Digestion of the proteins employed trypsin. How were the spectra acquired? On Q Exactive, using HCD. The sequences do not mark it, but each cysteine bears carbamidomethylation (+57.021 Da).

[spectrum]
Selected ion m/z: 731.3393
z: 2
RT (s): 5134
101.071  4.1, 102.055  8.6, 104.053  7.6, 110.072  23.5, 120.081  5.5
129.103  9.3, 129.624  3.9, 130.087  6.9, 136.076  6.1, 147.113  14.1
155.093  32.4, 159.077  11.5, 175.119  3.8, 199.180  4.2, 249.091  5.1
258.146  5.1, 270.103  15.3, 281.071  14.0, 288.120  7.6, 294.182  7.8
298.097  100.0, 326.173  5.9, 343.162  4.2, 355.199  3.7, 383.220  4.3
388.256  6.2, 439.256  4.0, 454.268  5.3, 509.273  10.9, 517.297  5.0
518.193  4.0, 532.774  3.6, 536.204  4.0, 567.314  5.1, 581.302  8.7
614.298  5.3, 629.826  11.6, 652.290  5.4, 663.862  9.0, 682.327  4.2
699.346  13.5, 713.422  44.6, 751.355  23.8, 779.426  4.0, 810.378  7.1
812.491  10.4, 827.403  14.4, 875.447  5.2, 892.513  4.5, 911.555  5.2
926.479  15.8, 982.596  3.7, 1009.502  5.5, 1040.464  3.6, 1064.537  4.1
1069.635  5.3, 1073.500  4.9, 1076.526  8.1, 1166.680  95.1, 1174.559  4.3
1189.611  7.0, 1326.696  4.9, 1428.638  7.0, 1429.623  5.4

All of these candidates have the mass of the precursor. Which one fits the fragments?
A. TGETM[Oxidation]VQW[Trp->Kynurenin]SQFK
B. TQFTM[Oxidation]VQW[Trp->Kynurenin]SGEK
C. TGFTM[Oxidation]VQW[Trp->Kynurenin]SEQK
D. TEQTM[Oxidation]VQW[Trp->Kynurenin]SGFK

Candidate A, TGETM[Oxidation]VQW[Trp->Kynurenin]SQFK. Tally of matched b and y ions: 11 for A, 1 for B, 3 for C and 2 for D.

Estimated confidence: 90%
Marked peaks: imm(Q) (101.071), imm(E) (102.055), imm(M) (104.053), imm(F) (120.081), y1-H2O+ (129.103), y1-NH3+ (130.087), y1+ (147.113), b2+ (159.077), b3+ (288.120), y2+ (294.182), y4+ (509.273), b5-H2O+ (518.193), b5+ (536.204), y5-NH3+ (682.327), y5+ (699.346), y6-NH3+ (810.378), y6+ (827.403), y7+ (926.479), y8+ (1073.500), y9+ (1174.559)